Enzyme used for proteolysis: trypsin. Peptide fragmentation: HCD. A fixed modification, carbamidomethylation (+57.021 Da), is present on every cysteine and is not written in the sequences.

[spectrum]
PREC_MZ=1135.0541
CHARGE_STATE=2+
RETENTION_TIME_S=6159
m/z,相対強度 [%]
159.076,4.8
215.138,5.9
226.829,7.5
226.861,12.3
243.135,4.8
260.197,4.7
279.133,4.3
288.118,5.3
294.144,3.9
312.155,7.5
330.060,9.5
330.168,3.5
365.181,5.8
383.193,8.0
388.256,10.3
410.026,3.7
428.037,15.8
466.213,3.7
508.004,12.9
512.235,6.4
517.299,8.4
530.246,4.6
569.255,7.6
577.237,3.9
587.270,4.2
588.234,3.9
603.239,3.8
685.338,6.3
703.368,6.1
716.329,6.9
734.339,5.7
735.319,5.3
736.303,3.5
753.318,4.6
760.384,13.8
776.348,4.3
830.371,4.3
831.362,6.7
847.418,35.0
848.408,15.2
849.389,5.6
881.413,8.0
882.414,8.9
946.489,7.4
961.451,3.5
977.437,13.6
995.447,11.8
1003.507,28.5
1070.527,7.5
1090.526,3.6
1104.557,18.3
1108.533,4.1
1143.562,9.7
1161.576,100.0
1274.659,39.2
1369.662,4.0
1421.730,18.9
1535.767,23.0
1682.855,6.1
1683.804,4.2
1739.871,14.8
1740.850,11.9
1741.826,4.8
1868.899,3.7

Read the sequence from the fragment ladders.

The precursor m/z of 1135.0541 at charge 2+ translates to a neutral mass of 2268.094 Da.

y series read C-terminus first; origin at water plus a proton (19.018):
y2 260.197: +241.179 = a gap that fits K + L/I (order open)
y 388.256: +128.059 = a gap that fits Q, or A + G (order open)
y 517.299: +129.043 = E
y 703.368: +186.069 = a gap that fits W, or A + D, or E + G (order open)
y 760.384: +57.016 = G
y 847.418: +87.034 = S
y 946.489: +99.071 = V
y 1003.507: +57.018 = G
y 1104.557: +101.050 = T
y 1161.576: +57.019 = G
y 1274.659: +113.083 = L/I
y 1421.730: +147.071 = F
y 1535.767: +114.037 = N
y 1682.855: +147.088 = F
y 1739.871: +57.016 = G
y 1868.899: +129.028 = E
From the last y ion to the whole peptide (MH+): 400.20 = an unassigned stretch

The b series is read from the N-terminus and starts from a proton (1.007):
b2 243.135: +242.128 = a gap that fits E + L/I, or K + N (order open)
b3 330.168: +87.033 = S
b5 530.246: +200.078 = a gap that fits A + E (order open)
b6 587.270: +57.024 = G
b7 734.339: +147.069 = F
b9 995.447: +261.108 = a gap that fits F + N (order open)
b10 1108.533: +113.086 = L/I

Across the two ladders, b 330.168 to the complement of y 1868.899: 71.04 = A

Sequence with mass gaps: [242.128]SAEGFNFLGTGVSG[186.069]E[128.059][241.179]. L stands for leucine or isoleucine, which have the same mass.

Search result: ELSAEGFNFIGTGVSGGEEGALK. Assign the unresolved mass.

- EL: calculated 242.127, observed 242.128
- GE: calculated 186.064, observed 186.069
- GA: calculated 128.059, observed 128.059
- LK: calculated 241.179, observed 241.179
Total: 2268.091 Da calculated, 2268.094 Da from the precursor.

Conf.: 99%
Peak assignments: 260.197: y2, 388.256: y4, 517.299: y5, 703.368: y7, 760.384: y8, 847.418: y9, 946.489: y10, 1003.507: y11, 1104.557: y12, 1161.576: y13, 1274.659: y14, 1421.730: y15, 1535.767: y16, 1682.855: y17, 1739.871: y18, 1868.899: y19, 1070.527: y22(2+), 243.135: b2, 330.168: b3, 530.246: b5, 587.270: b6, 734.339: b7, 995.447: b9, 1108.533: b10, 1143.562: y13-18, 312.155: b3-18, 383.193: b4-18, 512.235: b5-18, 569.255: b6-18, 716.329: b7-18, 830.371: b8-18, 831.362: b8-17, 977.437: b9-18, 1090.526: b10-18, 215.138: a2, 159.076: internal SA, 288.118: internal SAE